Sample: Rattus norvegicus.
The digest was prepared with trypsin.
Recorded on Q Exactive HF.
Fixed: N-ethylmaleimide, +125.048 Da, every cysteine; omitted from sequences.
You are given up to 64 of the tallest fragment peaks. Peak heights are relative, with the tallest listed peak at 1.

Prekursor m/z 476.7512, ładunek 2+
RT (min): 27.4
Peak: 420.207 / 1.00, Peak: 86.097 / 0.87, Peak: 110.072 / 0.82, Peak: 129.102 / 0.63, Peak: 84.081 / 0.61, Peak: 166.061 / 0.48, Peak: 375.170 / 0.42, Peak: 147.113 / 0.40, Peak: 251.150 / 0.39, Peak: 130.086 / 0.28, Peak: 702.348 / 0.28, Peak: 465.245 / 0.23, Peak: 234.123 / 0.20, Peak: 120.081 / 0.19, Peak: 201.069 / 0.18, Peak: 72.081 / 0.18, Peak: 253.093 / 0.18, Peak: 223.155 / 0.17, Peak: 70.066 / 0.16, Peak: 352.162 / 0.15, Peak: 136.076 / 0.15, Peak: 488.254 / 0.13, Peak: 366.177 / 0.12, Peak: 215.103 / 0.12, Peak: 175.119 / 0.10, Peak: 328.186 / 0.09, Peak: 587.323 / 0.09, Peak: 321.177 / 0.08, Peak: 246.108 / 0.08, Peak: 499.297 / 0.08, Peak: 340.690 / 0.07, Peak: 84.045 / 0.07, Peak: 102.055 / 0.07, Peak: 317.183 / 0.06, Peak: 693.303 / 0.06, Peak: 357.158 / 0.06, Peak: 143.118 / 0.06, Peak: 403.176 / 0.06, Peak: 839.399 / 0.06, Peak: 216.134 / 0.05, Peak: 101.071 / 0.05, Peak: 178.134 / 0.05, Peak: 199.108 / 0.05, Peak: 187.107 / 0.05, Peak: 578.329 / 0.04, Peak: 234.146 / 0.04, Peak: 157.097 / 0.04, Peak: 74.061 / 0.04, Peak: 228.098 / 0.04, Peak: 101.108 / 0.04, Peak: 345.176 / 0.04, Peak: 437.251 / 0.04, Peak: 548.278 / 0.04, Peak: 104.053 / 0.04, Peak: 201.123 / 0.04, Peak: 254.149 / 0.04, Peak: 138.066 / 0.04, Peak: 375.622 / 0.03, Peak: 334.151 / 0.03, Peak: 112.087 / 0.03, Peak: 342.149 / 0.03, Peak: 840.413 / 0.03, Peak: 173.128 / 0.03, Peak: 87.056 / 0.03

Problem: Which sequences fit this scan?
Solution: {"IHDVLCK": "confident, 99%"}

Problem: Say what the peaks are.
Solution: 147.113 (y1+), 375.170 (y2+), 488.254 (y3+), 587.323 (y4+), 702.348 (y5+), 420.207 (y6++), 251.150 (b2+), 366.177 (b3+), 465.245 (b4+), 578.329 (b5+), 129.102 (y1-H2O+), 130.086 (y1-NH3+), 357.158 (y2-H2O+), 223.155 (a2+), 437.251 (a4+), 187.107 (DV-CO internal), 215.103 (DV internal), 253.093 (HD internal), 328.186 (DVL internal), 342.149 (LC internal), 352.162 (HDV internal), 72.081 (Imm-V), 84.081 (Imm-K-NH3), 86.097 (Imm-L/I), 101.108 (Imm-K), 110.072 (Imm-H)

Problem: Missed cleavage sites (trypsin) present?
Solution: No missed sites.

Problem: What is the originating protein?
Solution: Leucine-rich PPR motif-containing protein, mitochondrial (Lrpprc, Q5SGE0), residues 857 to 863.

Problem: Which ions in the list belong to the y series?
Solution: y1, y2, y3, y4, y5 and y6.

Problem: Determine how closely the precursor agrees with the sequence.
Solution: +3.2 ppm, based on a calculated m/z of 476.7497.